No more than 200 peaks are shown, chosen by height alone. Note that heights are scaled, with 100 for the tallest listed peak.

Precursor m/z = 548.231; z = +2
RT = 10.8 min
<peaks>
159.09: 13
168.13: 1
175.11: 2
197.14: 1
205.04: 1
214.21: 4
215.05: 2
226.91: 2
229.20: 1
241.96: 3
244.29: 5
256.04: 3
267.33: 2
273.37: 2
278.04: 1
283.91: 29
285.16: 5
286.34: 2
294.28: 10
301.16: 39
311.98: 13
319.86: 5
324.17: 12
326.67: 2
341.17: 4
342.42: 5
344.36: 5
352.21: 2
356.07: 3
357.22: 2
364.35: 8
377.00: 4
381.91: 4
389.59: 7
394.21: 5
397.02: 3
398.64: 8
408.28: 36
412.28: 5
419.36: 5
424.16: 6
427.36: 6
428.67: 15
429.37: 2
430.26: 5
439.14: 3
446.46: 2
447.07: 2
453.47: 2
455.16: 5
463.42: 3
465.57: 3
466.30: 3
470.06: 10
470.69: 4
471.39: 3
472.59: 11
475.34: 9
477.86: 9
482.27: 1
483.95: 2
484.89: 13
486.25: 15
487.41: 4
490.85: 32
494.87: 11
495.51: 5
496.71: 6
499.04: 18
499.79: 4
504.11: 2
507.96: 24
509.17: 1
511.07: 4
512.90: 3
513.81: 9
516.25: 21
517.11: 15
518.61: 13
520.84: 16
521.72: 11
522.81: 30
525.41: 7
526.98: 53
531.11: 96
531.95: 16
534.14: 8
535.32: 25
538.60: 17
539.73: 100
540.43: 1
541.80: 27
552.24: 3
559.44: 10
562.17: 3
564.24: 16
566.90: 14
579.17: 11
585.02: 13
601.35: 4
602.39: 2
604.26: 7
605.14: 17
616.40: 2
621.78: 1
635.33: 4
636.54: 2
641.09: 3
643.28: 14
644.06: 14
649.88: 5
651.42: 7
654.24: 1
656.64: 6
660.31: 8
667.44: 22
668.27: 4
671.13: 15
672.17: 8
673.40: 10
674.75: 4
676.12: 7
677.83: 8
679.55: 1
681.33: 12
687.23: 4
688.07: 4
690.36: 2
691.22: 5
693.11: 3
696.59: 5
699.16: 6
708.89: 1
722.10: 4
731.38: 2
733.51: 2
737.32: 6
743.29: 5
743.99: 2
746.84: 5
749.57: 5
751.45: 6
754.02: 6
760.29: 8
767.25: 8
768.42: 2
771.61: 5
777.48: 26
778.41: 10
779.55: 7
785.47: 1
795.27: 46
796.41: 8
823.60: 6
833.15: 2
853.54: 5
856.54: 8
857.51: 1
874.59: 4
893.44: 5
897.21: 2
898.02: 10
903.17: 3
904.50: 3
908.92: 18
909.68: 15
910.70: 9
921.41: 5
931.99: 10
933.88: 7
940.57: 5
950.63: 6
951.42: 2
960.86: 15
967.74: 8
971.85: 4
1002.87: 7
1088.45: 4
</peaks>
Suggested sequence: WNQDGSNM[Oxidation]K, near certain
Elemental formula: C44H66N14O17S
Calculated mass: 1094.4451 Da
Intensity explained: 13%
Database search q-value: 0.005
Measured neutral mass: 1094.447 Da
Order not fixed by the main ion series: W1-N2, M8-K9
Assignments: y2 294.28 | b2 301.16 | y3 408.28 | b3-17 412.28 | y5-17 535.32 | y5 552.24 | b5 601.35 | y6 667.44 | y6 13C 668.27 | y7 795.27 | y7 13C 796.41

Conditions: Species in the dataset: Acetobacterium wieringae and Anaerotignum neopropionicum DSM 3847. Sample conditions: strain: Acetobacterium wieringae strain JM + Anaerotignum neopropionicum DSM 3847; material: cell pellet; treatment: carbon monoxide with 20 mM acetate; medium: basal medium with 1 mM formate, 0.1 g/L yeast extract, 20 mM acetate, CO/N2/CO2 (50:30:20) headspace; time: day 15; extract: SDS lysate, in-gel trypsin digest; fraction: gel slice 3. Protein digestion was performed with trypsin. Mass spectrometer: LTQ Orbitrap. Fragmentation method: CID. Expect fragment mass errors of up to 0.5 m/z.